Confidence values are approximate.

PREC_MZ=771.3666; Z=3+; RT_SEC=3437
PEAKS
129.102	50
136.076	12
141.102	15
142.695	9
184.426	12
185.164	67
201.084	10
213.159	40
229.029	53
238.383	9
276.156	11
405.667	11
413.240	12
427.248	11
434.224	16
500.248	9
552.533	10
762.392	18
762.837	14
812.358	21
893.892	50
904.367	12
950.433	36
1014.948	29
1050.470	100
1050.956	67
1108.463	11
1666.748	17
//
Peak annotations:
276.156	y2
434.224	y4
812.358	y16++
893.892	y17++
950.433	y18++
1014.948	y19++
1050.470	y20++
213.159	b2
413.240	b4
185.164	a2
136.076	imm. Y
Candidates, best first:
#1 VLAELYVSDREGSDATGDGTKE, fairly confident
Molecular formula: C96H154N26O40
Error: -1.6 ppm
Share of listed intensity explained: 54%
Bonds covered: 7 of 21
Source protein: Asparagine--tRNA ligase, cytoplasmic (NARS1, O43776)
Measured neutral mass: 2311.078 Da

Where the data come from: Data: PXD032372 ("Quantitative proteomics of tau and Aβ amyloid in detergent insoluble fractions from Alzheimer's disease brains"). Sample: Homo sapiens. Experimental condition: material: frontal cortex; clinical group: Alzheimer's disease. Digestion enzyme: Lys-N. Instrument: Orbitrap Eclipse; fragmentation: HCD.